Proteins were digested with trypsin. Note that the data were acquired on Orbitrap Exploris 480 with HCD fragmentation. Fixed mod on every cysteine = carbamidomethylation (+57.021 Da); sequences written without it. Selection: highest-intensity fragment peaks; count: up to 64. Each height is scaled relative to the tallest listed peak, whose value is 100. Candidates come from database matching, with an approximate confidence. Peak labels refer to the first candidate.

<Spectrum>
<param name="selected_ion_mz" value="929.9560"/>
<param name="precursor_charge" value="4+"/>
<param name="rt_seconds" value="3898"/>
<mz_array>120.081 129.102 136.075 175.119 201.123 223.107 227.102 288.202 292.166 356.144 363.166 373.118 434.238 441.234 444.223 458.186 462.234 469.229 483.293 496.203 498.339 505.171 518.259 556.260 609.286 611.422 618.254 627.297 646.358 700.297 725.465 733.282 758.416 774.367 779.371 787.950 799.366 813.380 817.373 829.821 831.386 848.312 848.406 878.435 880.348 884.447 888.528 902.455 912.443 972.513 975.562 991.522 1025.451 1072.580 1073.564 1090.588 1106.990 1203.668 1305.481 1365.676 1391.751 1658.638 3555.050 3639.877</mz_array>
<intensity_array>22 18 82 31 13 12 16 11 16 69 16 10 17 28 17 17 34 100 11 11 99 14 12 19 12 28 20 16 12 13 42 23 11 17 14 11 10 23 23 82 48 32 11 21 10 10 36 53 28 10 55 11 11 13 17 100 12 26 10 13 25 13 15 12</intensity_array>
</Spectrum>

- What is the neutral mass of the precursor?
  The calculation (m/z − 1.00728) × 4 returns 3715.795 Da.

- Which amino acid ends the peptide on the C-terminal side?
  R (arginine).

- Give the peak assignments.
  y1 = 175.12, y2 = 288.20, y4 = 498.34, y5 = 611.42, y6 = 725.47, y7 = 888.53, y8 = 975.56, y9 = 1090.59, y10 = 1203.67, y12 = 1391.75, b4 = 505.17, b5 = 618.25, b6 = 733.28, b7 = 848.31, b12 = 1305.48, b19²⁺ = 1025.45, b20²⁺ = 1106.99, y9-H2O = 1072.58, y9-NH3 = 1073.56, b3-H2O = 373.12, internal SL = 201.12, internal YK = 292.17, internal NLDD = 458.19, internal PSLGY = 518.26, imm(Y) = 136.08

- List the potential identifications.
  CTENLDDPSSADVYKPSLGYISTLN[Deamidated]SYNLPILR, 0.99

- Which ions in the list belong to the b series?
  b4, b5, b6, b7, b12, b19 and b20.